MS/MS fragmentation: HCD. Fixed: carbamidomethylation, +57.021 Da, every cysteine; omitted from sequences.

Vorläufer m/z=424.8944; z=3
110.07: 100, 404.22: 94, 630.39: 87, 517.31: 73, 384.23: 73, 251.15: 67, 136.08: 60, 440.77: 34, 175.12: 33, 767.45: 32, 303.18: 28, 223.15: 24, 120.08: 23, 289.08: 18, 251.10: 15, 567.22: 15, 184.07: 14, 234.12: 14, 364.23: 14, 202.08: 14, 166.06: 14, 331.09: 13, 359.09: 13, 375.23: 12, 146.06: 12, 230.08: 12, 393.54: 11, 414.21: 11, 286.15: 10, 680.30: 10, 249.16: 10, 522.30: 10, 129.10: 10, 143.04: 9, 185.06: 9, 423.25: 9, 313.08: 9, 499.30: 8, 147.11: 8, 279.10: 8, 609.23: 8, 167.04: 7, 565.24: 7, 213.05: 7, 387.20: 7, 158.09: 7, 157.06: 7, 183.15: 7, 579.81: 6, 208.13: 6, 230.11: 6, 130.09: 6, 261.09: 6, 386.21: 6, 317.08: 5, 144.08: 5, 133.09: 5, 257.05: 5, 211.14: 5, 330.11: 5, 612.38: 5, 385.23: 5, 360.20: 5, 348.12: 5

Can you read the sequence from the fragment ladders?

The neutral mass of the precursor (m/z 424.8944, 3+) is 1271.661 Da.

Take water plus a proton (19.018) as the start and read the y series from the C-terminus:
y1 175.12: +156.10 = R
y2 303.18: +128.06 = Q
y3 404.22: +101.04 = T
y4 517.31: +113.09 = L/I
y5 630.39: +113.08 = L/I
y6 767.45: +137.06 = H
Subtracting the last y ion from MH+: 505.22 = a gap, not read here

From these steps alone: (505.22 Da)HLLTQR. L stands for leucine or isoleucine, which have the same mass.

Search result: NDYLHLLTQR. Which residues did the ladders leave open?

NDYL weighs 505.217, for the gap of 505.22.
Whole peptide: calculated 1271.662 Da, measured 1271.661.

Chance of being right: 0.99
Ions assigned: 175.12 (y1); 303.18 (y2); 404.22 (y3); 517.31 (y4); 630.39 (y5); 767.45 (y6); 384.23 (y6^2); 440.77 (y7^2); 522.30 (y8^2); 579.81 (y9^2); 230.08 (b2); 158.09 (y1-17); 286.15 (y2-17); 386.21 (y3-18); 387.20 (y3-17); 499.30 (y4-18); 612.38 (y5-18); 375.23 (y6-18^2); 213.05 (b2-17); 202.08 (a2); 223.15 (internal-LH-28); 230.11 (internal-TQ); 251.10 (internal-DY-28); 251.15 (internal-LH); 279.10 (internal-DY); 364.23 (internal-LHL); 414.21 (internal-YLH); 110.07 (H immonium); 136.08 (Y immonium)